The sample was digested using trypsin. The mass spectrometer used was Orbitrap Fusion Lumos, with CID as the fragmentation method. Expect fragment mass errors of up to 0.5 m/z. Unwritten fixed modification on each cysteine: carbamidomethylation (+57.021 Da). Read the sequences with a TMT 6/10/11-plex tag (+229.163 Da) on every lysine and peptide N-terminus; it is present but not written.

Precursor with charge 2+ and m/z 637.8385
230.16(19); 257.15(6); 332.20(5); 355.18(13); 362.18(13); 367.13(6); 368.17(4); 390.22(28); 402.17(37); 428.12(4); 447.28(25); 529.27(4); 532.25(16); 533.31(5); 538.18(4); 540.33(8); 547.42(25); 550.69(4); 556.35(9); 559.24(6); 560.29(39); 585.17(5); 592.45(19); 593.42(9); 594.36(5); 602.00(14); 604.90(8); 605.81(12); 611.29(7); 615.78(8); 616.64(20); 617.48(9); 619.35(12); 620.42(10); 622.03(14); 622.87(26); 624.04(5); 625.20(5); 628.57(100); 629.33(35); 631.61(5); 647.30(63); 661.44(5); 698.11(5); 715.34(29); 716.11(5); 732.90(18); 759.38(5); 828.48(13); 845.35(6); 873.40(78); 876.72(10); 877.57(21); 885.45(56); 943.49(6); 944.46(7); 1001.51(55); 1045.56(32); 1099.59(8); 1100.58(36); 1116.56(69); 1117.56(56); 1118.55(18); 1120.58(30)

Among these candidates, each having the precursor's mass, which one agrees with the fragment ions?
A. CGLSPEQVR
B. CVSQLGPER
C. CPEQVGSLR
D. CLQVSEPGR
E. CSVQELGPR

Candidate A.

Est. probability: 0.99
Fragment ions: 362.18 [a1] | 390.22 [b1] | 402.17 [y3] | 447.28 [b2] | 532.25 [a3] | 560.29 [b3] | 611.29 [y5-NH3] | 619.35 [a4] | 647.30 [b4] | 715.34 [y6] | 828.48 [y7] | 845.35 [a6] | 873.40 [b6] | 885.45 [y8] | 1001.51 [b7] | 1100.58 [b8]